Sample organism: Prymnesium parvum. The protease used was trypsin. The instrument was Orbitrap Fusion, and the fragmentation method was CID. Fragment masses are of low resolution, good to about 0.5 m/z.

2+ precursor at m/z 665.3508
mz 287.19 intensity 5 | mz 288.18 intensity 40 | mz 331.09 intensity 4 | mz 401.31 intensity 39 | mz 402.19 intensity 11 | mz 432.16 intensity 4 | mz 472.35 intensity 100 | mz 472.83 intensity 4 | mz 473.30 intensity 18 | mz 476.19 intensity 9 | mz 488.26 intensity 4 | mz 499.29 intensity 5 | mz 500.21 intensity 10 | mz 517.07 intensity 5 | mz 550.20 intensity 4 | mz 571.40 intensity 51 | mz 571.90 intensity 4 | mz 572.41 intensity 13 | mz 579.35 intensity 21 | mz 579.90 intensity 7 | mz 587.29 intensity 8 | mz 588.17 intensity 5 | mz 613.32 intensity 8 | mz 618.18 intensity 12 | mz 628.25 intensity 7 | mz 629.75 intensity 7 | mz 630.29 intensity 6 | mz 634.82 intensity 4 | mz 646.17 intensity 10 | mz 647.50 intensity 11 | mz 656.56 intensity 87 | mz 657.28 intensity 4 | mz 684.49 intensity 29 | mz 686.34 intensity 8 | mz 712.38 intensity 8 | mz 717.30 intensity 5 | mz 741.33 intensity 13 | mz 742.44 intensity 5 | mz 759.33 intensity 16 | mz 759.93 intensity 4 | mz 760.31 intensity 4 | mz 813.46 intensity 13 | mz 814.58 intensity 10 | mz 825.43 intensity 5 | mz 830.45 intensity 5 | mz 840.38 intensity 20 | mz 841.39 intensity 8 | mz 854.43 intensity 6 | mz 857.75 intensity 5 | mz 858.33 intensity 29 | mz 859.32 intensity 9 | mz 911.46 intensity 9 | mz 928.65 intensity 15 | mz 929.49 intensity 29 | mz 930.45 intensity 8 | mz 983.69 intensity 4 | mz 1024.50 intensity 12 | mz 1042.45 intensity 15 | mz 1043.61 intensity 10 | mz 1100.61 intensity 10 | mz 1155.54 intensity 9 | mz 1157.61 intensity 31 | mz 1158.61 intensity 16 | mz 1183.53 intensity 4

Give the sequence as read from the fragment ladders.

For the precursor at m/z 665.3508 in charge state 2+, the neutral mass is 1328.687 Da.

y series, read from the C-terminus, starting from water plus a proton (19.018):
y2 288.18: +269.16 = tentatively L/I + R, order unknown
y3 401.31: +113.13 = L/I
y4 472.35: +71.04 = A
y5 571.40: +99.05 = V
y6 684.49: +113.09 = L/I
y7 813.46: +128.97 = E
y8 928.65: +115.19 = D
y9 1043.61: +114.96 = D
y10 1100.61: +57.00 = G
y11 1157.61: +57.00 = G
Between the last y ion and the whole peptide (MH+): 172.08 = tentatively A + T, or D + G, order unknown

From a start of one proton (1.007), the b ions read from the N-terminal end:
b? 287.19: +286.18 = a gap, left open
b? 402.19: +115.00 = D
b? 517.07: +114.88 = D
b? 646.17: +129.10 = E
b? 759.33: +113.16 = L/I
b? 858.33: +99.00 = V
b? 929.49: +71.16 = A
b? 1042.45: +112.96 = L/I
b? 1155.54: +113.09 = L/I
Last b -> MH+ - H2O (whole peptide): 156.14 = R

Combined: (172.08 Da)GGDDELVALLR. These steps give only the mass of each gap. Mass does not tell L from I, so L stands for either.

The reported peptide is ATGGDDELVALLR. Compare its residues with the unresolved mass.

AT weighs 172.085, for the gap of 172.08.
The whole peptide comes to 1328.694 Da, against 1328.687 measured.

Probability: 0.99
Fragment ions:
287.19 b4
288.18 y2
401.31 y3
402.19 b5
472.35 y4
499.29 b6-H2O
517.07 b6
571.40 y5
579.35 y11^2
628.25 b7-H2O
629.75 y12^2
646.17 b7
656.56 precursor-H2O^2
684.49 y6
741.33 b8-H2O
742.44 b8-H2O iso1
759.33 b8
813.46 y7
830.45 a9
840.38 b9-H2O
858.33 b9
859.32 b9 iso1
911.46 b10-H2O
928.65 y8
929.49 b10
930.45 b10 iso1
1024.50 b11-H2O
1042.45 b11
1043.61 y9
1100.61 y10
1155.54 b12
1157.61 y11
1158.61 y11 iso1